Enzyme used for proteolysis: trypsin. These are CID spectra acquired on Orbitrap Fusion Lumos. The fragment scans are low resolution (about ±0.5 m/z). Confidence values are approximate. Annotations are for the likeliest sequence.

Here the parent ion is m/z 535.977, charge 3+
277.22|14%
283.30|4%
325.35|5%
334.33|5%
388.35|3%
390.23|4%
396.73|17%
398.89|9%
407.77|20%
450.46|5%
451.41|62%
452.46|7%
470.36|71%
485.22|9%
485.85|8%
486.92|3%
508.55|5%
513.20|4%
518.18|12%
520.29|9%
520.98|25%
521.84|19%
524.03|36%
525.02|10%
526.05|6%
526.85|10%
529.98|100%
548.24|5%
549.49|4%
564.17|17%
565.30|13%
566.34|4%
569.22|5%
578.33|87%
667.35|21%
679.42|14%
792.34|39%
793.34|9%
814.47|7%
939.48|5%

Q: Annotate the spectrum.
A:
ion	m/z
y3^2	334.33
b4^2	396.73
y4-18^2	398.89
y4^2	407.77
y1	451.41
y1 M+1	452.46
b5^2	470.36
y2-18	520.29
y6^2	520.98
parent-18^3	529.98
b2-18	548.24
b7^2	578.33
y3	667.35
b3	679.42
b4	792.34
b4 M+1	793.34
y4	814.47
b5	939.48

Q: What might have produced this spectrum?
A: [+304.2071]-TC[+57.0215]ILFESK[+304.2071] (0.99)

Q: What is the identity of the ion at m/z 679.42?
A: It is b3 at m/z 679.42: the first 3 residues (TCI), charge 1+.